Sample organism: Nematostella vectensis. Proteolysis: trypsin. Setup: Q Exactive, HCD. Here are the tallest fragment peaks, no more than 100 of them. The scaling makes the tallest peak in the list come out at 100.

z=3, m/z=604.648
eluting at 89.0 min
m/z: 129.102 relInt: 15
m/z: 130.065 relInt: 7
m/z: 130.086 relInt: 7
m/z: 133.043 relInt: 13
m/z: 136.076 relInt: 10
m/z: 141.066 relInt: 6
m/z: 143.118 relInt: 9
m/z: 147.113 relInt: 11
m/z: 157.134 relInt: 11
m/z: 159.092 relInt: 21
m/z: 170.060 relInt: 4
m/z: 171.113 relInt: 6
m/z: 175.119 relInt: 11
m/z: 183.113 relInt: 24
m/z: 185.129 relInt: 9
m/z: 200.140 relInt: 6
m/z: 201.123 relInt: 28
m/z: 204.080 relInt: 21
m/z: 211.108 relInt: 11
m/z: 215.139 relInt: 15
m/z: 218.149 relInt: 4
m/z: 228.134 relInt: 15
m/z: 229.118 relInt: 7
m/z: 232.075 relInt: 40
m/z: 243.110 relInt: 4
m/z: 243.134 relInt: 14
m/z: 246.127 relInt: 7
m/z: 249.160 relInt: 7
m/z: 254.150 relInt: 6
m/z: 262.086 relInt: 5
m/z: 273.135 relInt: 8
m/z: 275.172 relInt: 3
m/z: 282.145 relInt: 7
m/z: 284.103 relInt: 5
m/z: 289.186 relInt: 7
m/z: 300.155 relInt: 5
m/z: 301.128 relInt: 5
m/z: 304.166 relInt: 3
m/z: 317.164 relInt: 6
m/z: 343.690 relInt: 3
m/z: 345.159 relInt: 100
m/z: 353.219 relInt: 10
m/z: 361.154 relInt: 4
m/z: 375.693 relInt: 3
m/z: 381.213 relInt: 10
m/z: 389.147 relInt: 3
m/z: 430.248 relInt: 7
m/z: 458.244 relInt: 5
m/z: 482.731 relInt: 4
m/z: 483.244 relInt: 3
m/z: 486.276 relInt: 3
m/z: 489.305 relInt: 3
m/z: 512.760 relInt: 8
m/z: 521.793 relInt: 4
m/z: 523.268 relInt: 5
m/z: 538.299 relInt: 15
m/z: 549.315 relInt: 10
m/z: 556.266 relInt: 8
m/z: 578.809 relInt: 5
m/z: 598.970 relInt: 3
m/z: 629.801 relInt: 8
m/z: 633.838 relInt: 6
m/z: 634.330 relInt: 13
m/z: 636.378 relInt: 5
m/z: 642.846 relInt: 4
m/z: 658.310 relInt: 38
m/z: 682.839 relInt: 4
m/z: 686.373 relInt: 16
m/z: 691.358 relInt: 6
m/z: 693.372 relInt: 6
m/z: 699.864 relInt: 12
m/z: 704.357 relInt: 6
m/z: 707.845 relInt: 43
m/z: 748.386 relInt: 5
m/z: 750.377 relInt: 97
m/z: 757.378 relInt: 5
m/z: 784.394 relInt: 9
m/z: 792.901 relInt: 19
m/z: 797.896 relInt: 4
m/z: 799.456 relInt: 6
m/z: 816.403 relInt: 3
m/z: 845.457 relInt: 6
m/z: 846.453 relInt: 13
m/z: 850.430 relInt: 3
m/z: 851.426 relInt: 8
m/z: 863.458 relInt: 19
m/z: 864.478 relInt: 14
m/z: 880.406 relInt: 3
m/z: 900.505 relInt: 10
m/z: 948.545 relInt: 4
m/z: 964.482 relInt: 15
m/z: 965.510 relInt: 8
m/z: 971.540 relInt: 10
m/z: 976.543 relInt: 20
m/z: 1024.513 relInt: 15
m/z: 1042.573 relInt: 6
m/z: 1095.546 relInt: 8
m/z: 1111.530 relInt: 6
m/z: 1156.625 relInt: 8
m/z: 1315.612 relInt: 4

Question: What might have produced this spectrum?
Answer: INWNQNAATLHNFIR
Estimated confidence: 99%

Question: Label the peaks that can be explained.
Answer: {"159.092": "imm(W)", "175.119": "y1+", "200.140": "a2+", "211.108": "b2-NH3+", "228.134": "b2+", "343.690": "y5++", "486.276": "y8++", "521.793": "y9++", "549.315": "y4+", "578.809": "y10++", "598.970": "p-NH3+++", "633.838": "y11-H2O++", "634.330": "y11-NH3++", "642.846": "y11++", "686.373": "y5+", "691.358": "y12-NH3++", "699.864": "y12++", "784.394": "y13-NH3++", "792.901": "y13++", "799.456": "y6+", "900.505": "y7+", "971.540": "y8+", "1042.573": "y9+", "1156.625": "y10+"}

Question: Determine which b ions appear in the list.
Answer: b2.

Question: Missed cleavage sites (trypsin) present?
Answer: No site was missed.

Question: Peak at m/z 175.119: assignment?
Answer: m/z 175.119, ion y1+, the last residue (R), charge 1+.

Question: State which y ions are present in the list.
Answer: y1, y4, y5, y6, y7, y8, y9, y10, y11, y12 and y13.